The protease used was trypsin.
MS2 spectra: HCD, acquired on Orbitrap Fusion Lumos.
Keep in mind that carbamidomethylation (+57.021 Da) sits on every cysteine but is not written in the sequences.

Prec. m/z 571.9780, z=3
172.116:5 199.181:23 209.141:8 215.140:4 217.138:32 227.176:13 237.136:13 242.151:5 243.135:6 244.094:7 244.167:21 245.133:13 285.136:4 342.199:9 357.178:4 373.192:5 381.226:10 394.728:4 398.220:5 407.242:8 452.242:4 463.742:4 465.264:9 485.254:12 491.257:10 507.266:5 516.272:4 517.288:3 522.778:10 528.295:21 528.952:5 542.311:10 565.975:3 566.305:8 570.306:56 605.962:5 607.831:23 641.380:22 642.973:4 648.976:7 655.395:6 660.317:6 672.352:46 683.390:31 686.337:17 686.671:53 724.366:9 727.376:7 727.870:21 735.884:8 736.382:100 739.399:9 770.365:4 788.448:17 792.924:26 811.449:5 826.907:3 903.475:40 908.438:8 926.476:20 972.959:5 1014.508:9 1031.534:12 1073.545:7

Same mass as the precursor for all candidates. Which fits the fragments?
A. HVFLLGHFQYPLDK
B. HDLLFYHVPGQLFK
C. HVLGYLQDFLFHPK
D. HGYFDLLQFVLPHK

Option C.

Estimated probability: 0.99
Explained peaks:
244.167,y2
381.226,y3
528.295,y4
641.380,y5
788.448,y6
394.728,y6^2+
903.475,y7
452.242,y7^2+
1031.534,y8
516.272,y8^2+
739.399,y12^2+
237.136,b2
407.242,b4
570.306,b5
683.390,b6
342.199,b6^2+
811.449,b7
926.476,b8
463.742,b8^2+
1073.545,b9
735.884,b12^2+
1014.508,y8-NH3
507.266,y8-H2O^2+
727.376,b12-NH3^2+
209.141,a2
542.311,a5
655.395,a6
565.975,precursor-H2O^3+
566.305,precursor-NH3^3+
242.151,LQ internal
244.094,QD internal
285.136,FH internal
357.178,LQD internal
398.220,LFH internal